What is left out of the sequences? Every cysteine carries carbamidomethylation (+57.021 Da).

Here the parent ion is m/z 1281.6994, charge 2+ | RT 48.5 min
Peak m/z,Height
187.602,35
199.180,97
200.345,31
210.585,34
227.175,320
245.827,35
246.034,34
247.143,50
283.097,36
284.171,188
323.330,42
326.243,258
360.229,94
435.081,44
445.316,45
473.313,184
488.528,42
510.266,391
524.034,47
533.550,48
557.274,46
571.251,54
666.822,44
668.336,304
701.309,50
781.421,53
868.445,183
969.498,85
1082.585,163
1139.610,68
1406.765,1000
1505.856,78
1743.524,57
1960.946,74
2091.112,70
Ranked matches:
1. LIVFLNENNVPVQLTSISAPEHK (99%)
Chemical formula: C116H188N30O35; Monoisotopic mass: 2561.3853 Da; Precursor error: -0.4 ppm; Share of listed intensity explained: 79%; Bond coverage: 11 of 22; Protein: Bacterial non-heme ferritin (ftnA, P52093); Taxon: Helicobacter pylori; Observed mass: 2561.384 Da; Order not shown by the fragments: L5-V10, P11-Q13, S18-A19, P20-E21, H22-K23
Peak annotations: 1406.765 is y13 | 510.266 is y4 | 227.175 is b2 | 668.336 is y6 | 326.243 is b3 | 284.171 is y2 | 473.313 is b4 | 868.445 is y8 | 1082.585 is y10 | 199.180 is a2 | 360.229 is int IVF | 969.498 is y9 | 1139.610 is b10-NH3 | 781.421 is y7 | 247.143 is int VF | 445.316 is a4

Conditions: Sample details: organism: Helicobacter pylori. Proteins were proteolysed with trypsin.